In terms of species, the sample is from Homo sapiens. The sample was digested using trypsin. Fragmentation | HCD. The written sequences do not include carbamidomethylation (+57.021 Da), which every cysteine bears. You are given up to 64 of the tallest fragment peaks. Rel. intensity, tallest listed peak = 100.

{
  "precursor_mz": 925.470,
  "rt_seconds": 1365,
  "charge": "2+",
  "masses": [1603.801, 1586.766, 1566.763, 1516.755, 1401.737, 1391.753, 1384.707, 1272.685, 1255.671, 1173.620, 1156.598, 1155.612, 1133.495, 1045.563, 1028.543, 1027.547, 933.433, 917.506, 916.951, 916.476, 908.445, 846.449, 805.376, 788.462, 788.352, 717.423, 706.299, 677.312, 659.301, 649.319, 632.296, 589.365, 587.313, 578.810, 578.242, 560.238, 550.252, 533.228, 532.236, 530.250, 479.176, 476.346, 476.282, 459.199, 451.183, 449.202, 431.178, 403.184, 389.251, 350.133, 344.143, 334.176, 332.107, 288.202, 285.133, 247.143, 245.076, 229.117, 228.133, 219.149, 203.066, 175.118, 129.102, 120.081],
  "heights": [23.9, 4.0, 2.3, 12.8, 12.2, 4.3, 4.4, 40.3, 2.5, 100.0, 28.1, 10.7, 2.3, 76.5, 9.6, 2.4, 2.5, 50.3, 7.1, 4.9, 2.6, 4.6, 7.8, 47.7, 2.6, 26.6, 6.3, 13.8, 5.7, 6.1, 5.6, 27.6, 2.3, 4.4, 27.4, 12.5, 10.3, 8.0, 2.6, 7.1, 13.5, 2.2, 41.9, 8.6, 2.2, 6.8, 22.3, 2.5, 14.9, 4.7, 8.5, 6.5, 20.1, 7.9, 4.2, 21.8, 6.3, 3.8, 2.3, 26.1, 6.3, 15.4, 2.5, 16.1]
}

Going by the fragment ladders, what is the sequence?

With a charge of 2+, the precursor at m/z 925.470 amounts to 1848.925 Da as a neutral molecule.

y ladder from the C-terminus, baseline water + proton = 19.018:
y1 175.118: +156.100 = R
y2 288.202: +113.084 = L/I
y3 389.251: +101.049 = T
y4 476.282: +87.031 = S
y5 589.365: +113.083 = L/I
y6 717.423: +128.058 = Q
y7 788.462: +71.039 = A
y8 917.506: +129.044 = a gap consistent with E
y9 1045.563: +128.057 = Q
y10 1173.620: +128.057 = Q
y11 1272.685: +99.065 = V
y12 1401.737: +129.052 = E
y13 1516.755: +115.018 = D
y14 1603.801: +87.046 = S
How far from the last y ion to MH+? 246.13 = a gap that could be F + V

b ions in order from the N-terminus, measured from a proton (1.007):
b2 247.143: +246.136 = a gap that could be F + V
b3 334.176: +87.033 = S
b4 449.202: +115.026 = D
b5 578.242: +129.040 = E
b6 677.312: +99.070 = V
b7 805.376: +128.064 = Q
b8 933.433: +128.057 = Q

Partial sequence: (246.136 Da)SDEVQQ(129.044 Da)AQLSTLR. Mass does not tell L from I, so L stands for either.

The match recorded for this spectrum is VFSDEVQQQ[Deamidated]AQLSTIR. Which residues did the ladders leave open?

VF accounts for the 246.136 gap (calc. 246.137).
Q[Deamidated] accounts for the 129.044 gap (calc. 129.043).
Total: 1848.922 Da calculated, 1848.925 Da from the precursor.

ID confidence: high
Interpreted peaks: 175.118: y1, 288.202: y2, 389.251: y3, 476.282: y4, 589.365: y5, 717.423: y6, 788.462: y7, 917.506: y8, 1045.563: y9, 1173.620: y10, 587.313: y10^2, 1272.685: y11, 1401.737: y12, 1516.755: y13, 1603.801: y14, 247.143: b2, 334.176: b3, 449.202: b4, 578.242: b5, 677.312: b6, 805.376: b7, 933.433: b8, 1027.547: y9-H2O, 1028.543: y9-NH3, 1155.612: y10-H2O, 1156.598: y10-NH3, 1255.671: y11-NH3, 1384.707: y12-NH3, 1586.766: y14-NH3, 560.238: b5-H2O, 659.301: b6-H2O, 788.352: b7-NH3, 219.149: a2, 550.252: a5, 649.319: a6, 916.951: prec-NH3^2, 203.066: int. SD, 228.133: int. VQ, 229.117: int. EV, 245.076: int. DE, 332.107: int. SDE, 344.143: int. DEV, 350.133: int. FSD, 431.178: int. SDEV, 479.176: int. FSDE, 120.081: immonium F